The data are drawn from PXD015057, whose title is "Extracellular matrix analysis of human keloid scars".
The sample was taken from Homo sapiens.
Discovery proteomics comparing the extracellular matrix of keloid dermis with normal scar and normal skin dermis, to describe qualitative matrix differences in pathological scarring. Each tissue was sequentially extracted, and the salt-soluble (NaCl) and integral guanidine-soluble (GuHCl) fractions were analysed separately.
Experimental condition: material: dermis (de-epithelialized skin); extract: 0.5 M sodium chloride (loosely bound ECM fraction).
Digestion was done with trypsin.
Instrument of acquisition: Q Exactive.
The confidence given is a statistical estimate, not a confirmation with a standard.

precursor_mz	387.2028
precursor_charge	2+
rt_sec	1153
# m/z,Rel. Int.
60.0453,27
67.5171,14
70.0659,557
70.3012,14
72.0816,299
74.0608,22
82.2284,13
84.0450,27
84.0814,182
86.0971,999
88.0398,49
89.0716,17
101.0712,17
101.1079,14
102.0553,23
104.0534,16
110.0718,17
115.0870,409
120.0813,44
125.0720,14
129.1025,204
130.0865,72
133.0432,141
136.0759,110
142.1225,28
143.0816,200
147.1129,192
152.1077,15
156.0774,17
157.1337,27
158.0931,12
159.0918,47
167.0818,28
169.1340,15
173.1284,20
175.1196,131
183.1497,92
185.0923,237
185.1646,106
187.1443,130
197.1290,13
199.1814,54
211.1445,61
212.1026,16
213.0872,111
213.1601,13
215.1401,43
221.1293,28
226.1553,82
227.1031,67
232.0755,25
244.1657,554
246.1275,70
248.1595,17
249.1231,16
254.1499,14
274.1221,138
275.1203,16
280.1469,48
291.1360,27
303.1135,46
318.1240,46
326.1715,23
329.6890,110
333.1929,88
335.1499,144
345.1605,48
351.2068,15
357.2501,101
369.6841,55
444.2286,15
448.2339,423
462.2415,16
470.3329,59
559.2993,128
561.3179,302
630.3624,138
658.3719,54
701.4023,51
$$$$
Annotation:
- y1 +K, 147.1129
- y2 +P, 244.1657
- b2 +C[+57.0215]L, 274.1221
- b3 +A, 345.1605
- y1-H2O, 129.1025
- y1-NH3, 130.0865
- y2-H2O, 226.1553
- a1, 133.0432
- a2, 246.1275
- immonium P, 70.0659
- immonium Q-NH3, 84.0450
- immonium K-NH3, 84.0814
- immonium L/I, 86.0971
- immonium Q, 101.0712
- immonium K, 101.1079
Plausible peptides:
1. C[+57.0215]LAGQPK (0.60)
Precursor neutral mass: 772.391 Da
Probably mixed in: AAC[+57.0215]LLPK, 2+, precursor 386.72. Ions: b2 143.0816, b3 303.1135, y3 357.2501, y4 470.3329, y5 630.3624, y6 701.4023